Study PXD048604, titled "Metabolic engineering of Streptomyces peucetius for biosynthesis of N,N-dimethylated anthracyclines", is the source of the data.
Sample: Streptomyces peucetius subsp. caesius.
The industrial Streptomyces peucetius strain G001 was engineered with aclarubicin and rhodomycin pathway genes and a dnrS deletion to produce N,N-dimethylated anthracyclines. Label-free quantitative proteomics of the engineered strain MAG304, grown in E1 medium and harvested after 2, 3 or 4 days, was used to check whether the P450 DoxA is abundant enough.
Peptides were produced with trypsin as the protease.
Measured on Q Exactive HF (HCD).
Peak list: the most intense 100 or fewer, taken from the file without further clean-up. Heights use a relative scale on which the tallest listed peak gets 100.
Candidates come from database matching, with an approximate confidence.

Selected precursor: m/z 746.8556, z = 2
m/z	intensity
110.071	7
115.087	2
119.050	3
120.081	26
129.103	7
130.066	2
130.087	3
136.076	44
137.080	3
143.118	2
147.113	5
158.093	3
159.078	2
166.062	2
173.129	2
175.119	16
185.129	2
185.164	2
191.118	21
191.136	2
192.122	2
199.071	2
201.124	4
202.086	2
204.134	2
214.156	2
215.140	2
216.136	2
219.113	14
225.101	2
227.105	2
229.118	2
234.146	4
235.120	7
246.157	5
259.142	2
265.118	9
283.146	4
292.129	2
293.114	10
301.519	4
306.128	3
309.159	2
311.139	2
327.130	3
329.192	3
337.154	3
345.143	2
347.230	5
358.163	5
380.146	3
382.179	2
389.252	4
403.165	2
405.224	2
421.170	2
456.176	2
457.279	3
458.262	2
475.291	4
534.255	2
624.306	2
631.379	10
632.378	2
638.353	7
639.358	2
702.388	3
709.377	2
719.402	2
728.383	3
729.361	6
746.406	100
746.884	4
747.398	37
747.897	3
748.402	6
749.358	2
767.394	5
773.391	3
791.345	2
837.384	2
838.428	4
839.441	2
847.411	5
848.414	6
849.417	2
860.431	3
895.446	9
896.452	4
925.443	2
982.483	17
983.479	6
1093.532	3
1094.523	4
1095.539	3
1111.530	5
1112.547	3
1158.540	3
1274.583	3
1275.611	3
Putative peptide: AFYESGAEYQLSK (99%)
Elemental formula: C68H97N15O23
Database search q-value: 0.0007
Source protein: Glutamine synthetase family protein (OGH68_09860, A0ABY6I7N5)
Protein positions: 255-267
Observed mass: 1491.697 Da
Order taken from the database: A1-F2
Fragment annotation: immonium F at 120.08, y1-H2O+ at 129.10, y1-NH3+ at 130.09, immonium Y at 136.08, immonium Y M+1 at 137.08, y1+ at 147.11, LS-CO internal at 173.13, a2+ at 191.12, a2+ M+1 at 192.12, LS internal at 201.12, y2-H2O+ at 216.14, b2+ at 219.11, y2+ at 234.15, YE-CO internal at 265.12, FY-CO internal at 283.15, YQ internal at 292.13, YE internal at 293.11, FY internal at 311.14, ESGA internal at 345.14, y3+ at 347.23, YES internal at 380.15, b3+ at 382.18, EYQ-H2O internal at 403.17, EYQ internal at 421.17, y4-H2O+ at 457.28, y4-NH3+ at 458.26, y4+ at 475.29, EYQL internal at 534.26, y5+ at 638.35, y5+ M+1 at 639.36, y6+ at 767.39, y7+ at 838.43, y8+ at 895.45, y8+ M+1 at 896.45, y9+ at 982.48, y9+ M+1 at 983.48, y10-H2O+ at 1093.53, y10+ at 1111.53, y11+ at 1274.58